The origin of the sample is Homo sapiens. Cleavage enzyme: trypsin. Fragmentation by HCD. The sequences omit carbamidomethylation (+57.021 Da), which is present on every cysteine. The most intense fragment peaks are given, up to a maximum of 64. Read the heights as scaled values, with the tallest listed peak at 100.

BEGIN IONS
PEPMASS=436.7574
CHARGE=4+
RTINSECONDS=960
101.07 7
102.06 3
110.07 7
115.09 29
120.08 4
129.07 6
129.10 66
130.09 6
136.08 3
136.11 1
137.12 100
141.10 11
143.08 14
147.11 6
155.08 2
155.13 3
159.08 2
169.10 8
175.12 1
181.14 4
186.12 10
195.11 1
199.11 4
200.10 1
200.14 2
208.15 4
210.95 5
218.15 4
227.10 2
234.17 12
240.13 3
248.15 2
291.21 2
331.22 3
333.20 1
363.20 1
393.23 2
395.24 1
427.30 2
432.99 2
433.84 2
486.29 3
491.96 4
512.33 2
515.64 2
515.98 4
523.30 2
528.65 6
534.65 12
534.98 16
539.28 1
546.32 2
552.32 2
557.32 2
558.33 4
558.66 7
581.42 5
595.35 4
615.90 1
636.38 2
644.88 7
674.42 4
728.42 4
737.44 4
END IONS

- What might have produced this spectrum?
  AAGAGKVTKSAQKAQ[+0.9840]KAK (almost certain)

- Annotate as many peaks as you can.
  - imm Q, 101.07
- a2+, 115.09
- y1-H2O+, 129.10
- y1-NH3+, 130.09
- b2+, 143.08
- y1+, 147.11
- b3+, 200.10
- y2-H2O+, 200.14
- y2+, 218.15
- y7-NH3++, 393.23
- y14+++, 491.96
- y15+++, 515.64
- y16+++, 534.65
- y16+++ isotope, 534.98
- y5+, 546.32
- y17+++, 558.33
- y17+++ isotope, 558.66
- y11++, 595.35
- y12-NH3++, 636.38
- y12++, 644.88
- y6+, 674.42
- y14++, 737.44

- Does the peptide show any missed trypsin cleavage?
  4, located after K6, K9, K13 and K16.

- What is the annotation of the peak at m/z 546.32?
  That peak, m/z 546.32, is y5+: the last 5 residues (AQKAK), charge 1+.

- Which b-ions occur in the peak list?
  b2 and b3.

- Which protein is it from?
  Elongation factor 1-alpha 1 (EEF1A1, P68104), residues 445 to 462; it is shared, with other genes numbering 1.